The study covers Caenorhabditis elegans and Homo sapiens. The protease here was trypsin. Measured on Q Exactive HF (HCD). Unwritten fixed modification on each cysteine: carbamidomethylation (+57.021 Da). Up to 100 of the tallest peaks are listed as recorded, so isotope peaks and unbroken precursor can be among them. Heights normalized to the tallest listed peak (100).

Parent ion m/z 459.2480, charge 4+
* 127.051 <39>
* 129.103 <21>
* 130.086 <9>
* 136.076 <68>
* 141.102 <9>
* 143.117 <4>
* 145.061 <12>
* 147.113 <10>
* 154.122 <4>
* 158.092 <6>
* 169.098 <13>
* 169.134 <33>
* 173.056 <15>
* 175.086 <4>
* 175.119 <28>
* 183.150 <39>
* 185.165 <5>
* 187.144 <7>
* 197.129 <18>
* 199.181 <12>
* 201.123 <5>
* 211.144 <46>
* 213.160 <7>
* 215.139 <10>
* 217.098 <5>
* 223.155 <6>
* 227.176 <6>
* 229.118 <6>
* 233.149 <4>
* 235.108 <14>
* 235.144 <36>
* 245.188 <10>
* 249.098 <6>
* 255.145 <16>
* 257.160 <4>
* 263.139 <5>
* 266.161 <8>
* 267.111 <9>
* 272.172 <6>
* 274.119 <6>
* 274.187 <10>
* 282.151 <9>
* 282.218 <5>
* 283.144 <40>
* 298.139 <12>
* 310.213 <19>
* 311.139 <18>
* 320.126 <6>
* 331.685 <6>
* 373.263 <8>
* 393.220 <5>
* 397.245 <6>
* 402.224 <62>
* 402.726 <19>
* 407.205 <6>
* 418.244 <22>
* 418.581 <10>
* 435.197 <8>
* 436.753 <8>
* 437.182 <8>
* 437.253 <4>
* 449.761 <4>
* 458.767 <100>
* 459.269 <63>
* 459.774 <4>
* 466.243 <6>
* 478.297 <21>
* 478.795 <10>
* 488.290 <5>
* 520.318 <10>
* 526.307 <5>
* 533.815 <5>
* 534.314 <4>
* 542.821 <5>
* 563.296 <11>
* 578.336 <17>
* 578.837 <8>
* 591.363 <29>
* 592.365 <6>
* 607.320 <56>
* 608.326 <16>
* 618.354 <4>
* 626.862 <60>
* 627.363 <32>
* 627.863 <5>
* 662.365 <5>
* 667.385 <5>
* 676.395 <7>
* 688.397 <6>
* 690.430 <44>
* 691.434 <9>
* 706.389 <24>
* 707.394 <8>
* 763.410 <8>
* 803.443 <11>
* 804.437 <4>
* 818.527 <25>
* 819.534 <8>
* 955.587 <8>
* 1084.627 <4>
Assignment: GDFYVPAEHKVAFVVR, 99%
Mods: none; Chemical formula: C87H128N22O22; Theoretical neutral mass: 1832.9574 Da; Intensity explained: 35%; Bond coverage: 12 of 15; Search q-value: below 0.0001; Measured neutral mass: 1832.963 Da; Order taken from the database: G1-D2, A12-V14
Fragment assignments:
imm. Y 136.076
a2 145.061
y1-NH3 158.092
b2 173.056
y1 175.119
y2-NH3 257.160
y2 274.187
internal-PAE 298.139
b3 320.126
y11³⁺ 418.244
y11³⁺ 13C 418.581
internal-PAEH 435.197
internal-AEHK 466.243
y8²⁺ 478.297
y8²⁺ 13C 478.795
y9-H2O²⁺ 533.815
y9-H2O²⁺ 13C 534.314
y9²⁺ 542.821
internal-PAEHK 563.296
y10²⁺ 578.336
y10²⁺ 13C 578.837
y5 591.363
y5 13C 592.365
y11-NH3²⁺ 618.354
y11²⁺ 626.862
y11²⁺ 13C 627.363
y11²⁺ 13C2 627.863
internal-PAEHKV 662.365
y12²⁺ 676.395
y6 690.430
y6 13C 691.434
y7 818.527
y7 13C 819.534
y8 955.587
y9 1084.627